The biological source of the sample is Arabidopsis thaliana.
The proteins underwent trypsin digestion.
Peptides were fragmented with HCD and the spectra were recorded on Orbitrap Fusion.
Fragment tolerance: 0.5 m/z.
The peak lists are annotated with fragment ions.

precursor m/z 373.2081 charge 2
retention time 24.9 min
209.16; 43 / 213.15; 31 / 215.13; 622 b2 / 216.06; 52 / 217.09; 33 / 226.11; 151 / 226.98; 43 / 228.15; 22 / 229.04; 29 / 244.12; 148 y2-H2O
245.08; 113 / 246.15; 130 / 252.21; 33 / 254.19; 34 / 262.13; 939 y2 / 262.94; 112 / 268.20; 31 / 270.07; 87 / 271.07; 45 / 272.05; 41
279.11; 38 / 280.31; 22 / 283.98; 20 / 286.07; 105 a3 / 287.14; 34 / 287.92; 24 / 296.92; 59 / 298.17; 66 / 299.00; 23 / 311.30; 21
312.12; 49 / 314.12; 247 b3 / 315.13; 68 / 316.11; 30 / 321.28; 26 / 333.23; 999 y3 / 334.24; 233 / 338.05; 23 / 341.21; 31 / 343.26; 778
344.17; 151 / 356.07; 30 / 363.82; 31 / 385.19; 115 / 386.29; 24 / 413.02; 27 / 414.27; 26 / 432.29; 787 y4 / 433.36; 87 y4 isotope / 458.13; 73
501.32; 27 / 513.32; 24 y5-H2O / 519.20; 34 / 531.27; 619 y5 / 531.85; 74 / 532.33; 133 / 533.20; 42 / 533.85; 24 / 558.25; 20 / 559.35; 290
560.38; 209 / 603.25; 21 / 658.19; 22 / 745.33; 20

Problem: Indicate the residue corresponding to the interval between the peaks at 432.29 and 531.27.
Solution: It works out to 98.98, which fits valine (V) (residue mass 99.07).

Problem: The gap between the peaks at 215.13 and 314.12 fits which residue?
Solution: The step is 98.99; valine (V) has residue mass 99.07 and matches it.

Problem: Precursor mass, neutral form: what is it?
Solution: The value is 744.402 Da, the product of (m/z − 1.00728) and 2.

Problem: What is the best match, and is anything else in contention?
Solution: DVVVADK (secure)

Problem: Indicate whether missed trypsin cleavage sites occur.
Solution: No site was missed.

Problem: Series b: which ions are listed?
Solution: b2 and b3.

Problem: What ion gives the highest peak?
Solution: m/z 333.23 represents y3, namely the last 3 residues (ADK), charge 1+.

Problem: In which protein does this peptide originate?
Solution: Phosphoglycerate kinase 1, chloroplastic (PGK1, Q9LD57), residues 345 to 351.